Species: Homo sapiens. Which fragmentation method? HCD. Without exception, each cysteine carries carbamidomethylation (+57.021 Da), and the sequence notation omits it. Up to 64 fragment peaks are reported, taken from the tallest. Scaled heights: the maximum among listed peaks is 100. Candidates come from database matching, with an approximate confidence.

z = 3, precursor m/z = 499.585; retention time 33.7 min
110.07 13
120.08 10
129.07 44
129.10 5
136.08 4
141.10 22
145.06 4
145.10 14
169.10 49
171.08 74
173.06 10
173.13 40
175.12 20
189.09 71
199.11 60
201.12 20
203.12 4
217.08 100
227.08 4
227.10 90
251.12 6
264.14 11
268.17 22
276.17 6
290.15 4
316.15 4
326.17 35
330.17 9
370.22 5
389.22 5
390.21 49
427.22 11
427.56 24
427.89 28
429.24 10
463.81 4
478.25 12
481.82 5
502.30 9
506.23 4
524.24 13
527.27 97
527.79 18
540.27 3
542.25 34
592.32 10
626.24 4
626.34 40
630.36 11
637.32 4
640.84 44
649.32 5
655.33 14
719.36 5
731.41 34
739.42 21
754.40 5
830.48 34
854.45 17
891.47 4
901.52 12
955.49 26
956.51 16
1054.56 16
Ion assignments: y1 +R at 175.12, y2 +T at 276.17, y3 +N at 390.21, y4 +H at 527.27, y4^2 at 264.14, y5 +V at 626.34, y6 +L at 739.42, y6^2 at 370.22, y7 +D at 854.45, y8 +T at 955.49, y8^2 at 478.25, y9 +V at 1054.56, y9^2 at 527.79, y10^2 +E at 592.32, y11^2 +P at 640.84, y11^3 at 427.56, b2 +TD at 217.08, b5 +PEV at 542.25, b5-H2O at 524.24, a2 at 189.09, internal VT-CO at 173.13, internal PE-CO at 199.11, internal VT at 201.12, internal PE at 227.10, internal VTD at 316.15, internal PEV at 326.17, internal EVT at 330.17, internal PEVT at 427.22, internal VTDL at 429.24, internal PEVTDL at 655.33, imm. H at 110.07, y11^3 13C at 427.89
First choice: TDPEVTDLVHNTR (0.99)
Intensity explained: 69% | Protein match: Carboxypeptidase D (CPD, O75976) | Neutral mass: 1495.733 Da
Apparently also in the isolation window: PAVTQLVDR, charge 2, m/z 499.79; its peaks: b2 at 169.10, b3 at 268.17, y2 at 290.15, y3 at 389.22, y4 at 502.30, y5 at 630.36, y6 at 731.41, y7 at 830.48, y8 at 901.52